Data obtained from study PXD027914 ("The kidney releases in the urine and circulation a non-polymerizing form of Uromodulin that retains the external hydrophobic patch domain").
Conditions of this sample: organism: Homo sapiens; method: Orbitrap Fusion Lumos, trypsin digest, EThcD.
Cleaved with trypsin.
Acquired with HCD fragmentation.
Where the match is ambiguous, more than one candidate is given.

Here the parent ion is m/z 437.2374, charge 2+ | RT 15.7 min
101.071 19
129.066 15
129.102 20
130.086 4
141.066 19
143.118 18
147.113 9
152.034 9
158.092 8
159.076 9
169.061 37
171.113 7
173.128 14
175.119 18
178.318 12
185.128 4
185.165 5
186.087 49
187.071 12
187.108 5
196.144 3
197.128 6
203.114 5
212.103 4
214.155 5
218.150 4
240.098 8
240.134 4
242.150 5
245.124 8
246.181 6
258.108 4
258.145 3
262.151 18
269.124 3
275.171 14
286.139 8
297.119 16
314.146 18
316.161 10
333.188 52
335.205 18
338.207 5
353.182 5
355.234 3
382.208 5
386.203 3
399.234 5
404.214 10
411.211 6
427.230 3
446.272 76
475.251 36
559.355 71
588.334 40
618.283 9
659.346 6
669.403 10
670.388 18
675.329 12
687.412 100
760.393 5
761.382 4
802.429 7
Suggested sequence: ADVLAEGAK [confident, 99%]
Modifications: none; Intensity explained: 24%; Bonds covered: 8 of 8; Neutral mass: 872.460 Da
Annotation: {"y1": 147.113, "y2": 218.150, "y3": 275.171, "y4": 404.214, "y5": 475.251, "y6": 588.334, "y8": 802.429, "b2": 187.071, "b3": 286.139, "y1-H2O": 129.102, "y1-NH3": 130.086, "y4-H2O": 386.203, "b2-H2O": 169.061, "a2": 159.076, "a3": 258.145, "AEG-H2O internal": 240.098, "AEG internal": 258.108}